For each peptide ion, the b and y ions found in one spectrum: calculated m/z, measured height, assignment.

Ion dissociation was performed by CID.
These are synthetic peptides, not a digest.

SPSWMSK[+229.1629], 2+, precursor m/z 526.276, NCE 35
<pre>
[185.092,6] <b(2)>
[272.124,6] <b(3)>
[376.276,35] <y(1)>
[390.717,3] <y(4)++>
[434.233,9] <y(5)++>
[458.203,41] <b(4)>
[463.308,97] <y(2)>
[482.760,84] <y(6)++>
[589.244,30] <b(5)>
[594.348,100] <y(3)>
[676.276,8] <b(6)>
[780.428,20] <y(4)>
[867.460,13] <y(5)>
</pre>

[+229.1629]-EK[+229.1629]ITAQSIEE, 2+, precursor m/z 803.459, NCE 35
<pre>
[359.213,3] <b(1)>
[501.323,7] <b(5)++>
[565.353,19] <b(6)++>
[605.278,1] <y(5)>
[608.869,67] <b(7)++>
[665.411,26] <b(8)++>
[676.315,1] <y(6)>
[716.471,8] <b(2)>
[729.932,100] <b(9)++>
[777.362,1] <y(7)>
[829.555,5] <b(3)>
[930.602,4] <b(4)>
[1001.640,5] <b(5)>
[1129.698,7] <b(6)>
[1216.730,3] <b(7)>
[1247.704,3] <y(9)>
[1329.814,2] <b(8)>
</pre>

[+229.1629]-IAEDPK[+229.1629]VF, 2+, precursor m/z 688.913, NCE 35
<pre>
[343.254,7] <b(1)>
[414.291,4] <b(2)>
[543.334,10] <b(3)>
[556.839,15] <b(6)++>
[606.374,28] <b(7)++>
[658.361,100] <b(4)>
[719.465,93] <y(4)>
[834.492,5] <y(5)>
[963.535,3] <y(6)>
[1034.572,10] <y(7)>
</pre>

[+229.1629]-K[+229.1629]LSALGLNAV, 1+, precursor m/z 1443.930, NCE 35
<pre>
[586.356,2] <y(6)>
[587.428,40] <b(1)>
[700.512,29] <b(2)>
[787.544,33] <b(3)>
[857.509,3] <y(9)>
[858.581,63] <b(4)>
[971.665,86] <b(5)>
[1028.687,63] <b(6)>
[1141.771,78] <b(7)>
[1255.814,100] <b(8)>
[1326.851,96] <b(9)>
</pre>

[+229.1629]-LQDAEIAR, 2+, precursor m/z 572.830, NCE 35
<pre>
[175.119,8] <y(1)>
[246.156,2] <y(2)>
[343.254,13] <b(1)>
[359.240,24] <y(3)>
[471.313,9] <b(2)>
[488.283,4] <y(4)>
[559.320,100] <y(5)>
[586.340,93] <b(3)>
[657.377,9] <b(4)>
[674.347,7] <y(6)>
[786.419,50] <b(5)>
[802.405,15] <y(7)>
[899.504,17] <b(6)>
[970.541,20] <b(7)>
</pre>

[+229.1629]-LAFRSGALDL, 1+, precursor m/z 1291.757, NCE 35
<pre>
[414.291,1] <b(2)>
[561.360,2] <b(3)>
[717.461,3] <b(4)>
[932.552,2] <b(7)>
[949.510,1] <y(9)>
[1045.636,5] <b(8)>
[1160.662,100] <b(9)>
</pre>

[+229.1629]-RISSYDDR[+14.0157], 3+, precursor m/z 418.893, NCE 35
<pre>
[189.135,25] <y(1)>
[193.639,2] <b(1)++>
[291.630,1] <y(4)++>
[293.697,2] <b(3)++>
[304.162,58] <y(2)>
[335.146,2] <y(5)++>
[337.213,2] <b(4)++>
[378.662,3] <y(6)++>
[386.271,3] <b(1)>
[476.258,100] <b(6)++>
[499.355,2] <b(2)>
[533.772,67] <b(7)++>
[582.252,4] <y(4)>
[669.284,2] <y(5)>
</pre>

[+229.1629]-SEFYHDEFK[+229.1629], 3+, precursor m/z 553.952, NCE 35
<pre>
[317.202,4] <b(1)>
[376.276,79] <y(1)>
[384.210,1] <y(4)++>
[446.245,11] <b(2)>
[447.221,32] <b(5)++>
[452.740,25] <y(5)++>
[504.735,50] <b(6)++>
[523.344,32] <y(2)>
[534.272,22] <y(6)++>
[569.256,37] <b(7)++>
[593.313,15] <b(3)>
[607.806,7] <y(7)++>
[642.790,35] <b(8)++>
[652.387,34] <y(3)>
[672.327,100] <y(8)++>
[756.377,48] <b(4)>
[767.414,46] <y(4)>
[893.435,2] <b(5)>
[904.473,3] <y(5)>
</pre>

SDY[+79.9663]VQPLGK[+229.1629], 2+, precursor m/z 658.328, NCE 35
<pre>
[376.276,13] <y(1)>
[386.250,3] <y(5)++>
[433.297,17] <y(2)>
[446.096,17] <b(3)>
[545.164,24] <b(4)>
[546.381,11] <y(3)>
[557.299,9] <y(7)++>
[614.812,4] <y(8)++>
[643.434,100] <y(4)>
[673.223,42] <b(5)>
[770.276,1] <b(6)>
[771.493,14] <y(5)>
[870.561,5] <y(6)>
[883.360,10] <b(7)>
[940.381,5] <b(8)>
</pre>

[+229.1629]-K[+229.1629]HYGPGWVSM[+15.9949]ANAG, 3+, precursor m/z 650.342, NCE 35
<pre>
[362.747,8] <b(2)++>
[444.279,8] <b(3)++>
[472.790,8] <b(4)++>
[521.316,12] <b(5)++>
[549.827,8] <b(6)++>
[566.224,8] <y(6)>
[642.866,8] <b(7)++>
[692.401,100] <b(8)++>
[735.917,21] <b(9)++>
[809.434,42] <b(10)++>
[844.953,50] <b(11)++>
[901.974,17] <b(12)++>
</pre>

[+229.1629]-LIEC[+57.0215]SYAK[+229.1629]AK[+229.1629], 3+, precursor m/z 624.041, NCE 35
<pre>
[343.254,24] <b(1)>
[376.276,16] <y(1)>
[402.789,9] <y(3)++>
[438.308,14] <y(4)++>
[447.313,24] <y(2)>
[456.338,18] <b(2)>
[519.839,10] <y(5)++>
[563.355,14] <y(6)++>
[585.381,22] <b(3)>
[643.371,43] <y(7)++>
[707.892,48] <y(8)++>
[712.405,35] <b(8)++>
[745.412,6] <b(4)>
[747.923,23] <b(9)++>
[764.434,100] <y(9)++>
[804.571,9] <y(3)>
[832.444,8] <b(5)>
[875.608,7] <y(4)>
[995.507,6] <b(6)>
[1038.671,2] <y(5)>
[1066.544,5] <b(7)>
[1125.703,1] <y(6)>
[1285.734,1] <y(7)>
</pre>

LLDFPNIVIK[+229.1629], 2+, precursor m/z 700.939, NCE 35
<pre>
[227.175,2] <b(2)>
[342.202,17] <b(3)>
[376.276,54] <y(1)>
[456.808,23] <y(6)++>
[489.271,64] <b(4)>
[530.342,20] <y(7)++>
[586.324,7] <b(5)>
[588.428,55] <y(3)>
[644.397,13] <y(9)++>
[813.451,19] <b(7)>
[815.555,7] <y(5)>
[912.519,100] <b(8)>
[1025.603,18] <b(9)>
[1059.676,5] <y(7)>
[1174.703,6] <y(8)>
</pre>

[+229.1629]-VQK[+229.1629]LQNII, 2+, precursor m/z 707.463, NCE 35
<pre>
[329.239,7] <b(1)>
[457.297,5] <b(2)>
[464.323,7] <b(4)++>
[528.352,26] <b(5)++>
[543.348,2] <y(7)++>
[585.374,100] <b(6)++>
[600.372,2] <y(5)>
[641.916,90] <b(7)++>
[814.555,3] <b(3)>
[927.639,7] <b(4)>
[957.629,4] <y(6)>
[1055.698,4] <b(5)>
[1085.688,9] <y(7)>
</pre>

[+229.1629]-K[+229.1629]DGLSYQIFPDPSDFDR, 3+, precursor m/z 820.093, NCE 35
<pre>
[351.731,11] <b(2)++>
[380.242,1] <b(3)++>
[437.214,11] <y(3)>
[474.707,2] <y(8)++>
[480.300,3] <b(5)++>
[548.241,9] <y(9)++>
[561.832,6] <b(6)++>
[587.428,1] <b(1)>
[625.861,56] <b(7)++>
[639.273,2] <y(5)>
[668.812,8] <y(11)++>
[682.403,51] <b(8)++>
[702.455,6] <b(2)>
[736.326,100] <y(6)>
[755.937,43] <b(9)++>
[804.464,2] <b(10)++>
[851.353,3] <y(7)>
[861.977,40] <b(11)++>
[872.561,2] <b(4)>
[910.503,1] <b(12)++>
[948.406,29] <y(8)>
[959.593,1] <b(5)>
[1011.533,8] <b(14)++>
[1095.474,17] <y(9)>
[1122.656,2] <b(6)>
[1142.581,9] <b(16)++>
[1208.558,6] <y(10)>
[1250.714,3] <b(7)>
[1336.617,1] <y(11)>
[1363.799,3] <b(8)>
[1510.867,2] <b(9)>
[1756.818,1] <y(15)>
</pre>